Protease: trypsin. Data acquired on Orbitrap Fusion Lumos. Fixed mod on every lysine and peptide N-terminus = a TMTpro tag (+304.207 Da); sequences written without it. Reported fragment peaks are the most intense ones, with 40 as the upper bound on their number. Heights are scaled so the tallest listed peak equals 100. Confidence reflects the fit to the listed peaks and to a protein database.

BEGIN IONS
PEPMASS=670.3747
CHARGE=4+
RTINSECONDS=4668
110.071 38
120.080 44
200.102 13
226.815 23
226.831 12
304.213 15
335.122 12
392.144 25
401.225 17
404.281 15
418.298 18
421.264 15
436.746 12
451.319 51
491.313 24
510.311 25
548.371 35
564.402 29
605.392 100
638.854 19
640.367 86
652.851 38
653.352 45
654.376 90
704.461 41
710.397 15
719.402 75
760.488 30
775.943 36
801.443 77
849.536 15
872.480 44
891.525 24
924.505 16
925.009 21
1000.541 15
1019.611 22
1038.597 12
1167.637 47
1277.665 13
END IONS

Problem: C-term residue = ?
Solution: Arginine (R)

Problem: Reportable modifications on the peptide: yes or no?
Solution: No modifications to list.

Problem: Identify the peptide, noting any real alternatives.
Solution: VSYFAQQLGTPYPISDKR [confident]

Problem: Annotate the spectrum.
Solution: 120.080 F immonium, 200.102 AQ internal, 304.213 y2^2, 404.281 b1, 491.313 b2, 510.311 y6^2, 640.367 y8^2, 654.376 b3, 710.397 y10-H2O^2, 719.402 y10^2, 775.943 y11^2, 801.443 b4, 872.480 b5, 1000.541 b6, 1019.611 y6
Likely also present: IVSVGMFEHVGPK/3 at m/z 670.06, with 451.319 y1, 548.371 y2, 605.392 y3, 704.461 y4, 760.488 b5, 891.525 b6, 1038.597 b7, 1167.637 b8